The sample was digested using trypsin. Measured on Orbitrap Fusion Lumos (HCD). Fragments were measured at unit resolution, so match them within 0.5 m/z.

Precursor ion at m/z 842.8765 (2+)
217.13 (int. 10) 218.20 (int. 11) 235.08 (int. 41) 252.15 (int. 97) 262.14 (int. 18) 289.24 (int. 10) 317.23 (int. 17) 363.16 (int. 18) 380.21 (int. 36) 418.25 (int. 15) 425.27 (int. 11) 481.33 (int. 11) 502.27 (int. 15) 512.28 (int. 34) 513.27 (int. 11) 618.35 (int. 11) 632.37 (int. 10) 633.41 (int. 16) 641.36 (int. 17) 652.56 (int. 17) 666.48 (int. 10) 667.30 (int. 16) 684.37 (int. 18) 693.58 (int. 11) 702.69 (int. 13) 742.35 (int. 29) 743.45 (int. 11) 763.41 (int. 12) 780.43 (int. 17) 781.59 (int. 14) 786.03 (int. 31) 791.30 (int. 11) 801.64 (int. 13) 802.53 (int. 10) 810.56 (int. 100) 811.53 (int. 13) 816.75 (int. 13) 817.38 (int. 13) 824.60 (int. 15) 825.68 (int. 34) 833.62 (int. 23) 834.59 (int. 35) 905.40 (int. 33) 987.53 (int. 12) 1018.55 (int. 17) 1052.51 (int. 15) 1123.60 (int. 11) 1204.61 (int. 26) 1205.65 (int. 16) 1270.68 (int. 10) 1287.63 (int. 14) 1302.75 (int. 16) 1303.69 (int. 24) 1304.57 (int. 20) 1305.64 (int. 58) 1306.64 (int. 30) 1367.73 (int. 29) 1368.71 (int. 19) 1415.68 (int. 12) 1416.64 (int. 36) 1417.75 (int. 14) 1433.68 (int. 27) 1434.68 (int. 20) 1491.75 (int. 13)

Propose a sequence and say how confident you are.
NHQTGEIYTESYDK (0.99)

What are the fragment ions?
| m/z | ion |
|---|---|
| 235.08 | b2-NH3 |
| 252.15 | b2 |
| 262.14 | y2 |
| 363.16 | b3-NH3 |
| 380.21 | b3 |
| 425.27 | y3 |
| 481.33 | b4 |
| 512.28 | y4 |
| 513.27 | y4 iso1 |
| 641.36 | y5 |
| 667.30 | b6 |
| 742.35 | y6 |
| 743.45 | y6 iso1 |
| 763.41 | b7-NH3 |
| 780.43 | b7 |
| 786.03 | y13^2 |
| 905.40 | y7 |
| 1018.55 | y8 |
| 1204.61 | y10 |
| 1205.65 | y10 iso1 |
| 1287.63 | y11-H2O |
| 1305.64 | y11 |
| 1306.64 | y11 iso1 |
| 1415.68 | y12-H2O |
| 1416.64 | y12-NH3 |
| 1417.75 | y12-NH3 iso1 |
| 1433.68 | y12 |
| 1434.68 | y12 iso1 |